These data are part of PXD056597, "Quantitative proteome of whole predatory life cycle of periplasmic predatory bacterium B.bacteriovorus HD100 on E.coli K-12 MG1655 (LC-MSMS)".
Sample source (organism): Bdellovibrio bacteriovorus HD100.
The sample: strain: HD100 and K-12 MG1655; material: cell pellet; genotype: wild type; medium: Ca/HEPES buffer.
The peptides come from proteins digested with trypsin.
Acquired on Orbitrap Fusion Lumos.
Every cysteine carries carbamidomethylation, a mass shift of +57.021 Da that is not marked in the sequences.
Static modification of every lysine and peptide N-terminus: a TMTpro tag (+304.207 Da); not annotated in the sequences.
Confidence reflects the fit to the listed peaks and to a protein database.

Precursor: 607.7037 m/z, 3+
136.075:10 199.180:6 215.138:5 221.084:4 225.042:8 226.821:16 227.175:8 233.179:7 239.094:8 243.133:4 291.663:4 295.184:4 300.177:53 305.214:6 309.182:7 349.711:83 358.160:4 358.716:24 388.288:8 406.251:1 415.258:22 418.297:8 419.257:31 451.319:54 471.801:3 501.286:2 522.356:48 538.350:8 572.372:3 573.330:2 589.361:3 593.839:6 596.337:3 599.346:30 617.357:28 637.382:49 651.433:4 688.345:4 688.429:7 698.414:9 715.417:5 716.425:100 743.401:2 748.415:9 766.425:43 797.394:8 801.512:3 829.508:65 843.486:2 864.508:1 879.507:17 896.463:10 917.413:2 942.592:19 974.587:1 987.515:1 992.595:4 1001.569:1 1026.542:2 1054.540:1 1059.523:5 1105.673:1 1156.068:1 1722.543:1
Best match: NPTVLLIEDAK, probability 0.99
Theoretical neutral mass: 1820.0904 Da | Precursor mass error: -0.6 ppm | Matched intensity: 62% | Bonds covered: 9 of 10 | Source protein: Uncharacterized protein (Bd3472, Q6MHR8) | Protein positions: 45-55 | Precursor neutral mass: 1820.089 Da | Residues the ladder does not order: P2-T3
Peak annotations: {"199.180": "internal LL-CO", "215.138": "internal IE-CO", "227.175": "internal LL", "243.133": "internal IE", "305.214": "intact tag", "358.160": "internal IED", "419.257": "b1", "451.319": "y1", "522.356": "y2", "589.361": "a3", "599.346": "b3-H2O", "617.357": "b3", "637.382": "y3", "688.429": "a4", "698.414": "b4-H2O", "716.425": "b4", "748.415": "y4-H2O", "766.425": "y4", "801.512": "a5", "829.508": "b5", "879.507": "y5", "942.592": "b6", "974.587": "y6-H2O", "992.595": "y6", "1105.673": "y7"}
Probably mixed in: GFSFYNDGPLDMR, charge 3, m/z 608.30; its peaks: b3 596.337, y6 688.345, b4 743.401, y8 917.413